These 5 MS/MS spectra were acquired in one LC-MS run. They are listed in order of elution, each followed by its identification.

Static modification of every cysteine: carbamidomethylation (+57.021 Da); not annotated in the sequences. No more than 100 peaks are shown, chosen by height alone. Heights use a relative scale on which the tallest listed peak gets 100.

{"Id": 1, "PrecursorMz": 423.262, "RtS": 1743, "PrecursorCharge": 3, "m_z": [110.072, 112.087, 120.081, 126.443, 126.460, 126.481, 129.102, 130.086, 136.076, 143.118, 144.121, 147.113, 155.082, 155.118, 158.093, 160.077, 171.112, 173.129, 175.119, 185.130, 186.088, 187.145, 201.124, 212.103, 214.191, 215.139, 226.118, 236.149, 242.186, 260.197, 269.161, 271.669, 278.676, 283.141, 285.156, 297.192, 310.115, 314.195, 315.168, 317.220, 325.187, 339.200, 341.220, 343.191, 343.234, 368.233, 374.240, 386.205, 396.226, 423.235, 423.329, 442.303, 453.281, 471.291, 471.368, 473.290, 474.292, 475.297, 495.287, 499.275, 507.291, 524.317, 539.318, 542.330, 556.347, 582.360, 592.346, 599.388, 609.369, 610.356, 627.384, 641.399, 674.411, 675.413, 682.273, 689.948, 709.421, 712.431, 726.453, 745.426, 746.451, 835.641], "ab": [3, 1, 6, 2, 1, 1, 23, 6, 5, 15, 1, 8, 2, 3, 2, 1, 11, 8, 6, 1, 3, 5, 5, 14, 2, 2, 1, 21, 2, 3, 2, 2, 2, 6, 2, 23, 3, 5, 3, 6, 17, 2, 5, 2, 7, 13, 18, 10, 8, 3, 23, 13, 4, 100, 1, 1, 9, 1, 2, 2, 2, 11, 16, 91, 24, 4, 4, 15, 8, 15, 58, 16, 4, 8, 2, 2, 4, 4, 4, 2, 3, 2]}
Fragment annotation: 147.113 is y1, 260.197 is y2, 317.220 is y3, 374.240 is y4, 471.291 is y5, 236.149 is y5++, 542.330 is y6, 271.669 is y6++, 641.399 is y7, 712.431 is y8, 242.186 is b2, 343.234 is b3, 442.303 is b4, 556.347 is b5, 278.676 is b5++, 627.384 is b6, 314.195 is b6++, 726.453 is b7, 129.102 is y1-H2O, 130.086 is y1-NH3, 539.318 is b5-NH3, 609.369 is b6-H2O, 610.356 is b6-NH3, 709.421 is b7-NH3, 214.191 is a2, 599.388 is a6, 143.118 is AV-CO internal, 155.082 is PG internal, 158.093 is NA-CO internal, 171.112 is AV internal, 173.129 is TV-CO internal, 186.088 is NA internal, 187.145 is IT-CO internal, 201.124 is TV internal, 212.103 is PGG internal, 215.139 is IT internal, 226.118 is APG internal, 283.141 is APGG internal, 285.156 is VNA internal, 315.168 is TVN internal, 325.187 is VAPG internal, 386.205 is TVNA internal, 144.121 is AV-CO internal 13C
Peptide: KITVNAVAPGGIK
Confidence in the match: 99%
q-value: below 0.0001
Precursor neutral mass: 1266.764 Da

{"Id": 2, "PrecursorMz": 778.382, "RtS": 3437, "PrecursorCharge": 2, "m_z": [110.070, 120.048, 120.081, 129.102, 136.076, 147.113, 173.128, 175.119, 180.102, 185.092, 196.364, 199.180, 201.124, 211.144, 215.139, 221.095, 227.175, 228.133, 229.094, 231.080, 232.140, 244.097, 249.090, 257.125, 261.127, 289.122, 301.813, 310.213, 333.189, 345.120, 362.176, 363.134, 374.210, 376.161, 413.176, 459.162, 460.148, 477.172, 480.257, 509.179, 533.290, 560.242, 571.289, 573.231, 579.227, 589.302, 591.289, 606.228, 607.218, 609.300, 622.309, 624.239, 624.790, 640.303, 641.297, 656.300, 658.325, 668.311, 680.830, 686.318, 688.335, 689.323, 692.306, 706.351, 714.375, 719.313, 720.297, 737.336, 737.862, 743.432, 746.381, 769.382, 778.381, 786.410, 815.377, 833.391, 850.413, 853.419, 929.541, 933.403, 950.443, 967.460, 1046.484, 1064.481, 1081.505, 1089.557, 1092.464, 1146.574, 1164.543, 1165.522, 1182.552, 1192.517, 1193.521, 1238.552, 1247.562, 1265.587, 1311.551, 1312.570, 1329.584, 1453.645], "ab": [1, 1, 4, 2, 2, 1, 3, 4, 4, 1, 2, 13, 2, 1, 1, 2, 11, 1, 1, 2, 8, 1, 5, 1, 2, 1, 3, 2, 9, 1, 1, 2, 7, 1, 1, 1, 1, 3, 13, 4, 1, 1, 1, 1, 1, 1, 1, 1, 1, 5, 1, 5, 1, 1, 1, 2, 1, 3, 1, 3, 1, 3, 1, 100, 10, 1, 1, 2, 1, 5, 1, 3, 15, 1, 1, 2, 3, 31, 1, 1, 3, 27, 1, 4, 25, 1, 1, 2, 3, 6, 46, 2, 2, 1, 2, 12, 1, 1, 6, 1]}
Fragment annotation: 175.119 is y1, 232.140 is y2, 333.189 is y3, 480.257 is y4, 609.300 is y5, 706.351 is y6, 853.419 is y7, 967.460 is y8, 1081.505 is y9, 1182.552 is y10, 1329.584 is y11, 227.175 is b2, 374.210 is b3, 589.302 is b5, 850.413 is b7, 591.289 is y5-H2O, 688.335 is y6-H2O, 689.323 is y6-NH3, 950.443 is y8-NH3, 1064.481 is y9-NH3, 1164.543 is y10-H2O, 1165.522 is y10-NH3, 1265.587 is y11-CH4SO, 1312.570 is y11-NH3, 310.213 is b3-CH4SO, 571.289 is b5-H2O, 686.318 is b6-NH3, 786.410 is b7-CH4SO, 833.391 is b7-NH3, 199.180 is a2, 746.381 is p-CH4SO++, 769.382 is p-H2O++, 778.381 is p++, 221.095 is M(+15.99)T-CO internal, 229.094 is NN internal, 231.080 is M(+15.99)T-H2O internal, 249.090 is M(+15.99)T internal, 261.127 is LM(+15.99) internal, 345.120 is M(+15.99)TN-H2O internal, 362.176 is LM(+15.99)T internal, 363.134 is M(+15.99)TN internal, 376.161 is NNF internal, 120.081 is imm F
Peptide: LLM(+15.99)TNNFPEFTGR
Confidence in the match: 99%
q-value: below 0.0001
Precursor neutral mass: 1554.749 Da

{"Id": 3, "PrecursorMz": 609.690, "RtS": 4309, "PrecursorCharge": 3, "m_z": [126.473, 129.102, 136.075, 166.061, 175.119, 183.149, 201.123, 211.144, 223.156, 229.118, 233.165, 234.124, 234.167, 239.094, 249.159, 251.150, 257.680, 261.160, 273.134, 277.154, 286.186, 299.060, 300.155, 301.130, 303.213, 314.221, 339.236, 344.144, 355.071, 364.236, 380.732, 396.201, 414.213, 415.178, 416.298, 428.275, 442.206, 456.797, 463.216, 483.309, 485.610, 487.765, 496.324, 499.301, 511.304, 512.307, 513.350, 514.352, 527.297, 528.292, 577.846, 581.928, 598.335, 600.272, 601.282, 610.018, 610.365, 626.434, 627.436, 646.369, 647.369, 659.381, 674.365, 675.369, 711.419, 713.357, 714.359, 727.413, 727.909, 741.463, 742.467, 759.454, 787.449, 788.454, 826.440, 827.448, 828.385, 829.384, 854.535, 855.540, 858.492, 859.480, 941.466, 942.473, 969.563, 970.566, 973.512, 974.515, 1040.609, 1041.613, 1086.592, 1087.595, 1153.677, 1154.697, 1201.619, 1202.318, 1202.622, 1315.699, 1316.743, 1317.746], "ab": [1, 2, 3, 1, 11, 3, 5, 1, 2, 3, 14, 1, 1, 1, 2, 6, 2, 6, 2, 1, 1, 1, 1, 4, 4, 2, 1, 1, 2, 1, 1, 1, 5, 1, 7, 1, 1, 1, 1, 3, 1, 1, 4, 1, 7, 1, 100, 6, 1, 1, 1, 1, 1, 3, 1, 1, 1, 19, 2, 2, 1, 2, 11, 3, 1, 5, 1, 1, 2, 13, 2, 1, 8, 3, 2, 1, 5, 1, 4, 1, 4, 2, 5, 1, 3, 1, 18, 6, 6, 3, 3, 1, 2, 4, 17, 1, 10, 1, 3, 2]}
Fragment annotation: 175.119 is y1, 303.213 is y2, 416.298 is y3, 513.350 is y4, 626.434 is y5, 741.463 is y6, 854.535 is y7, 969.563 is y8, 1040.609 is y9, 1316.743 is y11, 727.413 is y12++, 261.160 is b2, 511.304 is b4, 674.365 is b5, 787.449 is b6, 858.492 is b7, 973.512 is b8, 1086.592 is b9, 1201.619 is b10, 286.186 is y2-NH3, 496.324 is y4-NH3, 233.165 is a2, 483.309 is a4, 646.369 is a5, 759.454 is a6, 183.149 is IP-CO internal, 201.123 is DL-CO internal, 211.144 is IP internal, 223.156 is LH-CO internal, 229.118 is DL internal, 249.159 is YI-CO internal, 251.150 is LH internal, 273.134 is HY-CO internal, 277.154 is YI internal, 300.155 is IAD internal, 301.130 is HY internal, 339.236 is PIK internal, 344.144 is DLD internal, 364.236 is ILH internal, 414.213 is LHY internal, 415.178 is ADLD internal, 463.216 is YIAD internal, 527.297 is ILHY internal, 136.075 is imm Y, 234.167 is a2 13C, 512.307 is b4 13C, 514.352 is y4 13C, 627.436 is y5 13C, 647.369 is a5 13C, 675.369 is b5 13C, 742.467 is y6 13C, 788.454 is b6 13C, 855.540 is y7 13C, 970.566 is y8 13C, 974.515 is b8 13C, 1041.613 is y9 13C, 1087.595 is b9 13C, 1202.622 is b10 13C, 1317.746 is y11 13C
Peptide: FILHYIADLDIPIKR
Confidence in the match: 99%
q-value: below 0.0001
Precursor neutral mass: 1826.048 Da

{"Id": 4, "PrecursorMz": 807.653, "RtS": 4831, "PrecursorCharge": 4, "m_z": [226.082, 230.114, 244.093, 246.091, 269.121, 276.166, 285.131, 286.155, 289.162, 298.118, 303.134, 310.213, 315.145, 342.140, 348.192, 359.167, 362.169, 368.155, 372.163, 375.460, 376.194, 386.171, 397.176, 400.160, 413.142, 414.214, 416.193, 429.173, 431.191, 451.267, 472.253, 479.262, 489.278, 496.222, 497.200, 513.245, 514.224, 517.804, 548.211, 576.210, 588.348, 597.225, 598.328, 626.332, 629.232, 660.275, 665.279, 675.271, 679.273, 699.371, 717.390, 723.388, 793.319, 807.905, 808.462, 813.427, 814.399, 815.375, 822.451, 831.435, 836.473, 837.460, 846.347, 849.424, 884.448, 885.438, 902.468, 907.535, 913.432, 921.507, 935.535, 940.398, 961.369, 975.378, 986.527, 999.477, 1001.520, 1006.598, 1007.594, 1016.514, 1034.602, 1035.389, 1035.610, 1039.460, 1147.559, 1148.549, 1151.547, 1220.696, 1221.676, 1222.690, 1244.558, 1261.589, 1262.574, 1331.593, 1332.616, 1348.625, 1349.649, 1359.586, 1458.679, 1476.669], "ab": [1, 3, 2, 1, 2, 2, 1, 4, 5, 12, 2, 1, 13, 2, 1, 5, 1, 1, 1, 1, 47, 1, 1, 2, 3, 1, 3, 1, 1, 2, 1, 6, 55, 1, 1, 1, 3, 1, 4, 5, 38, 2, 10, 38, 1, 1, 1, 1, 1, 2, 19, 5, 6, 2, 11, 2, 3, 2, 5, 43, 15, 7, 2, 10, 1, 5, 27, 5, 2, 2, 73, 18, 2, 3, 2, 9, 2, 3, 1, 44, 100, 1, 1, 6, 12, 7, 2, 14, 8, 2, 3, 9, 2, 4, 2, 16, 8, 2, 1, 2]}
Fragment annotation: 289.162 is y2, 376.194 is y3, 489.278 is y4, 588.348 is y5, 717.390 is y6, 831.435 is y7, 902.468 is y8, 1016.514 is y9, 1147.559 is y10, 1261.589 is y11, 1348.625 is y12, 1476.669 is y13, 479.262 is b4, 626.332 is b5, 723.388 is b6, 836.473 is b7, 935.535 is b8, 1034.602 is b9, 517.804 is b9++, 1220.696 is b10, 359.167 is y3-NH3, 472.253 is y4-NH3, 699.371 is y6-H2O, 813.427 is y7-H2O, 814.399 is y7-NH3, 884.448 is y8-H2O, 885.438 is y8-NH3, 999.477 is y9-NH3, 1244.558 is y11-NH3, 1331.593 is y12-NH3, 1458.679 is y13-H2O, 451.267 is a4, 907.535 is a8, 226.082 is NE-H2O internal, 230.114 is QT internal, 244.093 is NE internal, 246.091 is NM internal, 286.155 is VW internal, 310.213 is PLV internal, 315.145 is WQ internal, 400.160 is DHF internal, 414.214 is VWQ internal, 416.193 is WQT internal, 429.173 is NANE internal, 431.191 is TQSN internal, 513.245 is LDHF internal, 1035.610 is b9 13C
Peptide: LLDHFPLVVWQTGSGTQSNMNANEVISNR
Confidence in the match: 99%
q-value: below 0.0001
Precursor neutral mass: 3226.583 Da

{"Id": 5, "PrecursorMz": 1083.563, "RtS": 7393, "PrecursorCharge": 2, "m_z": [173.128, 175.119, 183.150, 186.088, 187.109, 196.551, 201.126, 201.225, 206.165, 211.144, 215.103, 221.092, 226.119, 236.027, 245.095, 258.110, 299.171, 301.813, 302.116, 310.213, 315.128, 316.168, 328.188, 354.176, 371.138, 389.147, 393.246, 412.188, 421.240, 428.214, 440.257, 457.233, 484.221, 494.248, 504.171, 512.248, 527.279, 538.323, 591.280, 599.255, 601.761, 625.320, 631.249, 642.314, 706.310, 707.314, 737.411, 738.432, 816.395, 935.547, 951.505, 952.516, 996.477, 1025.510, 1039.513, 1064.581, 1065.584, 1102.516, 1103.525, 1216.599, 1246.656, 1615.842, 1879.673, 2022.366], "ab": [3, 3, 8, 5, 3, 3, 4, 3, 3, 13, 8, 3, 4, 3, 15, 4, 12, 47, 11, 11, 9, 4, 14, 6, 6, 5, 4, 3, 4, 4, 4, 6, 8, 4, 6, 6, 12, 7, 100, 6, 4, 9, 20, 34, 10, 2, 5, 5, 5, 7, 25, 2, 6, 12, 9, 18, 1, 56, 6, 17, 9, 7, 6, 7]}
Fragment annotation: 591.280 is y6, 706.310 is y7, 1102.516 is y10, 215.103 is b2, 328.188 is b3, 642.314 is b6, 951.505 is b9, 1064.581 is b10, 527.279 is y6-CH4SO, 187.109 is a2, 183.150 is PI-CO internal, 186.088 is GQ internal, 211.144 is PI internal, 245.095 is PM(+15.99) internal, 258.110 is QE internal, 299.171 is LGQ internal, 302.116 is PM(+15.99)G internal, 310.213 is PIV internal, 315.128 is GQE internal, 389.147 is PM(+15.99)GS internal, 428.214 is LGQE internal, 512.248 is PLWD internal, 707.314 is y7 13C, 952.516 is b9 13C, 1065.584 is b10 13C, 1103.525 is y10 13C
Peptide: DVLGQEPIVLPLWDPM(+15.99)GSLA
Confidence in the match: 90%
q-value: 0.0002
Precursor neutral mass: 2165.111 Da

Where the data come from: Biological source: Sordaria macrospora. Conditions of this sample: strain: R19027 (wild type); genotype: wild type; genome: PRJNA391581; material: mycelium; time: 7 days; medium: BMM liquid medium; method: trypsin digestion, pH 8. The protein sample was treated with trypsin for digestion.